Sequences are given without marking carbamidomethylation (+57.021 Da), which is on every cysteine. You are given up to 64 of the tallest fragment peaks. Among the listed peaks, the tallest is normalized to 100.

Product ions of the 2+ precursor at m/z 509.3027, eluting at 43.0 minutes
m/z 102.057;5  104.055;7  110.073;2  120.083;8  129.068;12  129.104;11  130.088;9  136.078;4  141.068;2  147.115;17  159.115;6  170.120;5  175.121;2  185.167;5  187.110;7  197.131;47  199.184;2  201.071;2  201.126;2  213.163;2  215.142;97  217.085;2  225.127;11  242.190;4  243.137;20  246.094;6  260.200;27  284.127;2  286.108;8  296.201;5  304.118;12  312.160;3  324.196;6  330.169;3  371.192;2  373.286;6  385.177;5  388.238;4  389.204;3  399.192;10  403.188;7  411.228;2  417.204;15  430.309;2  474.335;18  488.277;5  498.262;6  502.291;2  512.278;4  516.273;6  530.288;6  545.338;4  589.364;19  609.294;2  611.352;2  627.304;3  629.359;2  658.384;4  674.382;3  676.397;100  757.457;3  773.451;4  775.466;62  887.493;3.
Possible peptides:
- EIVSDTILK | 99%
Molecular formula: C45H80N10O16
Monoisotopic mass: 1016.5754 Da
Precursor error: +15.2 ppm
Intensity explained: 74%
Source protein: Arginine--tRNA ligase (argS, A0AAW8RDA5)
Taxon: Carnobacterium divergens
Neutral mass: 1016.591 Da
Residues the ladder does not order: E1-I2
Fragment ions:
mz,ion
147.115,y1
260.200,y2
373.286,y3
474.335,y4
589.364,y5
676.397,y6
775.466,y7
388.238,y7++
243.137,b2
129.104,y1-H2O
130.088,y1-NH3
242.190,y2-H2O
658.384,y6-H2O
757.457,y7-H2O
225.127,b2-H2O
324.196,b3-H2O
411.228,b4-H2O
627.304,b6-H2O
102.057,a1
215.142,a2
159.115,internal VS-CO
185.167,internal IV-CO
187.110,internal VS
213.163,internal IV
217.085,internal DT
286.108,internal SDT-H2O
304.118,internal SDT
312.160,internal DTI-H2O
330.169,internal DTI
403.188,internal VSDT
417.204,internal SDTI

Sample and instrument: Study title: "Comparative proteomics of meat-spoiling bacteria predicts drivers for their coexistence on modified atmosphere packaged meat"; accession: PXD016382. The sample: material: bacterial cells; medium: meat simulation medium; time: exponential growth phase. Enzymatic digestion was performed using trypsin. Acquisition: HCD on Q Exactive HF-X.